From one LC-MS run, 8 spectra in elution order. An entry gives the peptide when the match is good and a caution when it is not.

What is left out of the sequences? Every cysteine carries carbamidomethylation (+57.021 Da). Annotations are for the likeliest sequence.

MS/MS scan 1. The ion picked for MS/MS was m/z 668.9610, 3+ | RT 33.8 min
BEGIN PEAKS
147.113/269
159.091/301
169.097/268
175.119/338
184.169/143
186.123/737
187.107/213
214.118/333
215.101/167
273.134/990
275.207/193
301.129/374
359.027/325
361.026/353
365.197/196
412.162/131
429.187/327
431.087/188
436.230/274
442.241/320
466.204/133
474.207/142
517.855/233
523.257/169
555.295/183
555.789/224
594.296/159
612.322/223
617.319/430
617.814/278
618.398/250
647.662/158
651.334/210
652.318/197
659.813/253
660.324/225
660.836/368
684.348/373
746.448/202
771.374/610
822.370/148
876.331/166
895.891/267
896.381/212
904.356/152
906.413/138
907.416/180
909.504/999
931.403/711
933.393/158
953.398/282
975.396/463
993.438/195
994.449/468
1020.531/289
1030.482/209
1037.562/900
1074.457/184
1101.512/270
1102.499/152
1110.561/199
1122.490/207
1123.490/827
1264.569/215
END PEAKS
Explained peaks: 175.119: y1+ +R; 555.295: y4+ +H(+15.99)QV; 684.348: y5+ +E; 771.374: y6+ +S; 931.403: y7+ +C; 466.204: y7++; 1030.482: y8+ +V; 1101.512: y9+ +A; 1264.569: y10+ +Y; 895.891: y14++; 953.398: y15++ +D; 215.101: b2+ +VD; 904.356: b7+; 975.396: b8+ +A; 1074.457: b9+ +V; 187.107: a2+; 429.187: internal QHY
Candidates:
1) VDCTQHYAVCSEH(+15.99)QVR, probability 70%
2) other, probability 30%

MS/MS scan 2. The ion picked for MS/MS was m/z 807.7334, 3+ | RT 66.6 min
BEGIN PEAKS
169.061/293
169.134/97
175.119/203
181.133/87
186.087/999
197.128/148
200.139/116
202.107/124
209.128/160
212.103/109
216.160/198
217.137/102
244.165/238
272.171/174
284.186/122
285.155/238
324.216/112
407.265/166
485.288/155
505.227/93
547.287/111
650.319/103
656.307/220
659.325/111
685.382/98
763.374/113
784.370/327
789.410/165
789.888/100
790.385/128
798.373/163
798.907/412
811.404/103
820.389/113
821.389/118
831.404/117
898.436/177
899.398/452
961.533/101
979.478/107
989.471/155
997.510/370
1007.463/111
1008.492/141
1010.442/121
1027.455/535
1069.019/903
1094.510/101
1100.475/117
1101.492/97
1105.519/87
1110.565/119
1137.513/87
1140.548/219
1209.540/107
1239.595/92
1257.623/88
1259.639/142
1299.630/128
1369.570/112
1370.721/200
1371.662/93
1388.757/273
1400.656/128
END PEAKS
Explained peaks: 175.119: y1+ +R; 272.171: y2+ +P; 656.307: y6+; 784.370: y7+ +Q; 899.398: y8+ +D; 1027.455: y9+ +Q; 1140.548: y10+ +I; 1239.595: y11+ +V; 1069.019: y19++; 186.087: b2+ +GQ; 285.155: b3+ +V; 505.227: y9-H2O++; 169.061: b2-NH3+; 979.478: b18-H2O++; 169.134: internal VP-CO; 197.128: internal VP; 407.265: internal VPPL
Candidates:
1) GQVPPLVTTECVIQDQGH(+15.99)SSPR, probability 35%
2) other, probability 65%

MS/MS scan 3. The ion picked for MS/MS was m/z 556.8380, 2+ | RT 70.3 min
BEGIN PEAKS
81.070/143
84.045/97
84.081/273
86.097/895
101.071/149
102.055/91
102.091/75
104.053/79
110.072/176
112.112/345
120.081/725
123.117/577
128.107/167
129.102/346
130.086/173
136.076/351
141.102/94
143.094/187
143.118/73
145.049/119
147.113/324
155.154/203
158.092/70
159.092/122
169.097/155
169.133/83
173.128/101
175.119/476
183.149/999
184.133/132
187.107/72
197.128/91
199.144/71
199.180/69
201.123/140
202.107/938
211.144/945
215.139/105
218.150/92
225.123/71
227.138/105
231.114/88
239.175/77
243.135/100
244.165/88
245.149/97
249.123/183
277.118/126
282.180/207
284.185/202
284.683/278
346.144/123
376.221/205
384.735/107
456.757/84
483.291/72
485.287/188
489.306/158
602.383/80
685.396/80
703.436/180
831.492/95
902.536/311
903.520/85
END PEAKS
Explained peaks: 147.113: y1+ +K; 218.150: y2+ +A; 376.221: y4+ +GT; 489.306: y5+ +L; 602.383: y6+ +L; 703.436: y7+ +T; 831.492: y8+ +Q; 902.536: y9+ +A; 211.144: b2+ +(+26.02)-IA; 282.180: b3+ +A; 129.102: y1-H2O+; 130.086: y1-NH3+; 201.123: y2-NH3+; 112.112: a1+; 183.149: a2+; 84.045: imm Q-NH3; 84.081: imm K-NH3; 86.097: imm L/I; 101.071: imm Q
Candidates:
1) (+26.02)-IAAQTLLGTAK, probability 85%
2) other, probability 15%
Modifications: an acetaldehyde adduct on the N-terminus
Precursor error: +1.2 ppm
Bonds covered: 8 of 10
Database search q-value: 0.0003
Protein: Pyrroline-5-carboxylate reductase 3 (Pycr3, Q9DCC4)
Order not fixed by the main ion series: I1-A2, G8-T9

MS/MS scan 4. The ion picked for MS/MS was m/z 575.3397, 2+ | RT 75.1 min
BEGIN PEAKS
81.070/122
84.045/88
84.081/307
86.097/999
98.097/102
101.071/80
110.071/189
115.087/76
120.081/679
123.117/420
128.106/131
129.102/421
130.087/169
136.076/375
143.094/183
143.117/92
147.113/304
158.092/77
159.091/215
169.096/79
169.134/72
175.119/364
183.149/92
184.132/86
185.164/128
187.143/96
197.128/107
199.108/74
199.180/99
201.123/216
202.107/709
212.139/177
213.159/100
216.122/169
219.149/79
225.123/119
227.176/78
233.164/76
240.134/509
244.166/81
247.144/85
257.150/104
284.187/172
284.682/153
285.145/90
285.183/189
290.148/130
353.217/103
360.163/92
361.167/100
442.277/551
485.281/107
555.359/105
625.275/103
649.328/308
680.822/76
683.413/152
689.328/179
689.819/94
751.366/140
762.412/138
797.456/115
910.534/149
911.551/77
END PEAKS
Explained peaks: 175.119: y1+ +R; 442.277: y4+ +PLG; 555.359: y5+ +I; 683.413: y6+ +Q; 797.456: y7+ +N; 910.534: y8+ +L; 240.134: b2+ +(+26.02)-VN; 353.217: b3+ +L; 158.092: y1-NH3+; 98.097: a1+; 212.139: a2+; 84.045: imm Q-NH3; 86.097: imm L/I; 101.071: imm Q
Candidates:
1) (+26.02)-VNLNQIPLGR, probability 85%
2) other, probability 15%
Modifications: an acetaldehyde adduct on the N-terminus
Precursor error: -1.5 ppm
Bonds covered: 6 of 9
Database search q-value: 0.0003
Protein: SPRY domain-containing protein 7 (Spryd7, Q3TFQ1)
Order not fixed by the main ion series: V1-N2, P7-G9

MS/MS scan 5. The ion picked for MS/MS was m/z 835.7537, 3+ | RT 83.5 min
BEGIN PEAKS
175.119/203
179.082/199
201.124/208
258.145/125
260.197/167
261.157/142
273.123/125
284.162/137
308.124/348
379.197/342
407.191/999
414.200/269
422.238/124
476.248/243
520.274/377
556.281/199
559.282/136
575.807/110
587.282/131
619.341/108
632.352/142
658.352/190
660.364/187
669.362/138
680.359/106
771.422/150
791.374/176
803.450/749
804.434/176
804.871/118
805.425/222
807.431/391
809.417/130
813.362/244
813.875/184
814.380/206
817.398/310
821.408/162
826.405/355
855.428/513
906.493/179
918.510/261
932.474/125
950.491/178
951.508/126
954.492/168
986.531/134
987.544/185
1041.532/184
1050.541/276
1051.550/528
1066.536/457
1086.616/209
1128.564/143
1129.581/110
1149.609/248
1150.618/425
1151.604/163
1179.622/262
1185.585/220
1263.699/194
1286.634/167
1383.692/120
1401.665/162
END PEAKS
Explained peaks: 261.157: y2+ +NK; 556.281: y5+ +TGH; 669.362: y6+ +I; 855.428: y8+ +GE; 954.492: y9+ +V; 1041.532: y10+ +S; 1128.564: y11+ +S; 1185.585: y12+ +G; 1286.634: y13+ +T; 1401.665: y14+ +D; 284.162: b2+ +(+26.02)-EK; 559.282: b5+ +FGA; 658.352: b6+ +V; 805.425: b7+ +F; 918.510: b8+ +L; 414.200: b3-NH3+; 817.398: b15-NH3++
Candidates:
1) (+26.02)-EKFGAVFLWDTGSSVGEITGHNK, probability 55%
2) other, probability 45%

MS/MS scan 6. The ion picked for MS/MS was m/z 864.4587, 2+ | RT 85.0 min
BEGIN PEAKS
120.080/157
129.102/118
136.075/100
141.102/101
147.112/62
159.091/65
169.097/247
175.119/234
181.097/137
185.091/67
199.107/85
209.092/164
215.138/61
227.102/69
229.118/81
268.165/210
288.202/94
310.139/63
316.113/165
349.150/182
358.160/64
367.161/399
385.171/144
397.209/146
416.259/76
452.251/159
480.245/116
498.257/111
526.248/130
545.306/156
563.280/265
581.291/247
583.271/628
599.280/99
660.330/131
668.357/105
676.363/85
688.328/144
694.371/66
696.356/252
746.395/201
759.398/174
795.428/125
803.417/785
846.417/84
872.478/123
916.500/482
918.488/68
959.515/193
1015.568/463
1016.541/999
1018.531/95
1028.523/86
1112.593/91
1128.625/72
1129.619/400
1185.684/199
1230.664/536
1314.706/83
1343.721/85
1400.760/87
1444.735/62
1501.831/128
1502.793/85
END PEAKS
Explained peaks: 175.119: y1+ +R; 416.259: y3+ +IQ; 545.306: y4+ +E; 660.330: y5+ +D; 759.398: y6+ +V; 872.478: y7+ +L; 959.515: y8+ +S; 1016.541: y9+ +G; 1129.619: y10+ +L; 1230.664: y11+ +T; 1400.760: y13+ +GL; 1501.831: y14+ +T; 227.102: b2+ +(+42.01)-SP; 385.171: b4+ +TG; 498.257: b5+ +L; 1112.593: y10-NH3+; 209.092: b2-H2O+; 310.139: b3-H2O+; 367.161: b4-H2O+; 480.245: b5-H2O+; 581.291: b6-H2O+; 694.371: b7-H2O+; 199.107: a2+; 215.138: internal LT; 358.160: internal DEI
Candidates:
1) (+42.01)-SPTGLTLGSLVDEIQR, probability 80%
2) other, probability 20%

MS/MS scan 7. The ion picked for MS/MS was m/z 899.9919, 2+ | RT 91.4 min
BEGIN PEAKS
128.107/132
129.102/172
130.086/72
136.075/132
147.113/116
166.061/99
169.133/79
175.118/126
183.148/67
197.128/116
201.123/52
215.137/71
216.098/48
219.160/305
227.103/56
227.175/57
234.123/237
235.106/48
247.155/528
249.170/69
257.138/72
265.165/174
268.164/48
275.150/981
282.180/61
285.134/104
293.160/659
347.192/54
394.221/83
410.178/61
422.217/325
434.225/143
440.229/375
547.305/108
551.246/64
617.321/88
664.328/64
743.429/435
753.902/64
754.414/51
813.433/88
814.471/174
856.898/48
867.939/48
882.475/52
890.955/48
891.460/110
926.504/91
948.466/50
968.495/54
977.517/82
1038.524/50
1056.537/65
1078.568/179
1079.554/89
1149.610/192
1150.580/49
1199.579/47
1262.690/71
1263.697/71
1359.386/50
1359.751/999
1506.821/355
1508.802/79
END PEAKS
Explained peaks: 147.113: y1+ +K; 347.192: y3+ +AE; 434.225: y4+ +S; 547.305: y5+ +I; 743.429: y7+ +PV; 814.471: y8+ +A; 977.517: y9+ +Y; 1078.568: y10+ +T; 1149.610: y11+ +A; 1262.690: y12+ +L; 1359.751: y13+ +P; 1506.821: y14+ +F; 753.902: y14++; 293.160: b2+ +(+42.01)-IH; 440.229: b3+ +F; 1056.537: b9+; 129.102: y1-H2O+; 130.086: y1-NH3+; 813.433: y15-H2O++; 275.150: b2-H2O+; 422.217: b3-H2O+; 1038.524: b9-H2O+; 128.107: a1+; 265.165: a2+; 891.460: prec-NH3++; 169.133: internal PV-CO; 197.128: internal PV; 201.123: internal IS; 235.106: internal YA; 257.138: internal HF-CO; 268.164: internal APV; 282.180: internal PLA; 285.134: internal HF; 136.075: imm Y; 1263.697: y12+ isotope
Candidates:
1) (+42.01)-IHFPLATYAPVISAEK, probability 60%
2) other, probability 40%

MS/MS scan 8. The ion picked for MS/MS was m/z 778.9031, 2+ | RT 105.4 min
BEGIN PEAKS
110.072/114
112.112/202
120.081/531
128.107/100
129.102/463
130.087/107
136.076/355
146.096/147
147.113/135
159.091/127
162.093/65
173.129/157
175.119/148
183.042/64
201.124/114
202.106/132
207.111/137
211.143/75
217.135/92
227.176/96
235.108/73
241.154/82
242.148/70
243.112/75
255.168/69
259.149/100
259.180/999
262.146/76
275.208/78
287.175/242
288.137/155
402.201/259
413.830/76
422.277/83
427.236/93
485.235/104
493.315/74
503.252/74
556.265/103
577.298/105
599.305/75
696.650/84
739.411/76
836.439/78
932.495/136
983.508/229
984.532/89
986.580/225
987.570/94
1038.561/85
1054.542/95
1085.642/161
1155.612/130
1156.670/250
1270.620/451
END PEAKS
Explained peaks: 147.113: y1+ +K; 275.208: y2+ +K; 422.277: y3+ +F; 493.315: y4+ +A; 836.439: y7+ +DLD; 983.508: y8+ +F; 1054.542: y9+ +A; 1155.612: y10+ +T; 1270.620: y11+ +D; 287.175: b2+ +(+26.02)-FL; 402.201: b3+ +D; 503.252: b4+ +T; 129.102: y1-H2O+; 130.087: y1-NH3+; 485.235: b4-H2O+; 146.096: a1+; 259.180: a2+; 120.081: imm F
Candidates:
1) (+26.02)-FLDTAFDLDAFKK, probability 80%
2) other, probability 20%

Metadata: The sample was obtained from Mus musculus. The sample: strain: C57BL/6; material: jejunum enterocytes. Proteolysis: trypsin. These are HCD spectra.